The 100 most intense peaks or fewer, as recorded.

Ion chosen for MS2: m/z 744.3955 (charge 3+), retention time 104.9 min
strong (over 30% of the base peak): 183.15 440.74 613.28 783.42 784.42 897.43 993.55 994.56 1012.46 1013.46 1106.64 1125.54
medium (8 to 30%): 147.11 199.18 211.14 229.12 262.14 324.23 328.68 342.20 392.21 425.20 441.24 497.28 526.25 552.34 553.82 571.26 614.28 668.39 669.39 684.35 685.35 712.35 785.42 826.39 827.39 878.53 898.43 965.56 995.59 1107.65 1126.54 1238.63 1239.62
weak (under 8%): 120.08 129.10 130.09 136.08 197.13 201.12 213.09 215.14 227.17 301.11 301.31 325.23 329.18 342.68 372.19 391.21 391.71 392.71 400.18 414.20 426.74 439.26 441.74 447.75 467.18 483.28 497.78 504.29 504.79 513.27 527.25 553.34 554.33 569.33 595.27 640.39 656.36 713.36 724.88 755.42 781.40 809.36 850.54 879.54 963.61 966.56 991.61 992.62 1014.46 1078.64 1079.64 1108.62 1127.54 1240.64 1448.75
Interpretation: DPMRAIVPILLDANVSTYDK (prob. 0.99)
Mass error: -0.9 ppm
Cleavages seen: 16 of 19
From protein: Syntaxin-binding protein 1 (Stxbp1, O08599)
Location: 385-404
Organism: Mus musculus
Neutral mass: 2230.165 Da
Interpreted peaks:
b(7) 783.42
b(9) 993.55
y(9) 1012.46
b(8)^2 440.74
y(5) 613.28
y(10) 1125.54
b(10) 1106.64
b(7) 13C 784.42
b(9) 13C 994.56
y(8) 897.43
y(9) 13C 1013.46
PI-28 internal 183.15
PI internal 211.14
PMRAIV internal 668.39
b(8)^2 13C 441.24
b(6) 684.35
y(7) 826.39
y(10) 13C 1126.54
y(11) 1238.63
b(10) 13C 1107.65
b(7)^2 392.21
PIL internal 324.23
y(4) 526.25
y(3) 425.20
y(6) 712.35
y(2) 262.14
PILLD internal 552.34
b(10)^2 553.82
y(8) 13C 898.43
y(5) 13C 614.28
a(9) 965.56
y(11) 13C 1239.62
IL-28 internal 199.18
y(1) 147.11
y(7) 13C 827.39
LLD internal 342.20
b(5) 571.26
PMRAIV internal 13C 669.39
b(6) 13C 685.35
b(9)^2 497.28
b(7) 13C2 785.42
LD internal 229.12
y(9) 13C2 1014.46
b(10)^2 13C 554.33
b(7)^2 13C 392.71
a(7) 755.42
a(10) 1078.64
a(9) 13C 966.56
DANV internal 400.18
PMRAI internal 569.33
DAN internal 301.11
b(8)^2 13C2 441.74
y(10) 13C2 1127.54
IL internal 227.17
b(6)^2 342.68
y(6) 13C 713.36
y(1)-18 129.10
b(9)^2 13C 497.78
PILLD internal 13C 553.34
y(1)-17 130.09
y(4) 13C 527.25
y(13)^2 724.88
VP internal 197.13
imm. Y 136.08
LD-28 internal 201.12
y(11) 13C2 1240.64
b(2) 213.09
a(6) 656.36
a(10) 13C 1079.64
STYD internal 467.18
y(7)-17 809.36
PIL internal 13C 325.23
ANVS internal 372.19
LDAN internal 414.20
y(5)-18 595.27
y(13) 1448.75

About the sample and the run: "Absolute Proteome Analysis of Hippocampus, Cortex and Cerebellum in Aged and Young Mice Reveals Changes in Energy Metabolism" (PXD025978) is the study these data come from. Organism of origin: Mus musculus. Protein digestion was performed with trypsin. Spectra from Q Exactive HF, fragmentation method HCD.